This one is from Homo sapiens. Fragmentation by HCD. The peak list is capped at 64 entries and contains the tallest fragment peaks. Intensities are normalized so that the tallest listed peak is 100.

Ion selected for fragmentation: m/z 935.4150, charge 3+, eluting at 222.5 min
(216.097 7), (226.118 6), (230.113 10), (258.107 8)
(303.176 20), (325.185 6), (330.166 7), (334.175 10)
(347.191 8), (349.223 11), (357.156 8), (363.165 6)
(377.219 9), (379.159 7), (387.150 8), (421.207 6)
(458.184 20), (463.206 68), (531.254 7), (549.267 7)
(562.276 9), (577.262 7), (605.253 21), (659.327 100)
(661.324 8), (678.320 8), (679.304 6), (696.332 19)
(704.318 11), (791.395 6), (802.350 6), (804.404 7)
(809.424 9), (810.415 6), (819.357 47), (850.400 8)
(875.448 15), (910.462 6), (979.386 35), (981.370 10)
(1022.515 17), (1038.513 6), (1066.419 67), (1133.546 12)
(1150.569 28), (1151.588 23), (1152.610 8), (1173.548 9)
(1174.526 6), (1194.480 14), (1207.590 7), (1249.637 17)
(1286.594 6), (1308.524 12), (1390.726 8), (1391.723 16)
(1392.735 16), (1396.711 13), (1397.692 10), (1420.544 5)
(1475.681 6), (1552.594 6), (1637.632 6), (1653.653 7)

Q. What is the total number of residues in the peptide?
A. 23 residues long.

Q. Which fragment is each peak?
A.
- y2, 303.176
- y3, 463.206
- y4, 562.276
- y5, 659.327
- y5++, 330.166
- y6, 819.357
- y7, 979.386
- y8, 1066.419
- y9, 1194.480
- y10, 1308.524
- y12, 1552.594
- y13, 1653.653
- b3, 334.175
- b4, 421.207
- b5, 549.267
- b6, 696.332
- b7, 809.424
- b8, 910.462
- b9, 1038.513
- y11-NH3, 1420.544
- b5-H2O, 531.254
- b6-H2O, 678.320
- b6-NH3, 679.304
- b7-H2O, 791.395
- int SQ, 216.097
- int TQ, 230.113
- int C(cam)PV, 357.156
- int SQF, 363.165
- int YSQ, 379.159

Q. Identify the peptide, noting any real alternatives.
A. {"AVYSQFITQLTDENQSC(cam)C(cam)PVC(cam)QR": 0.99}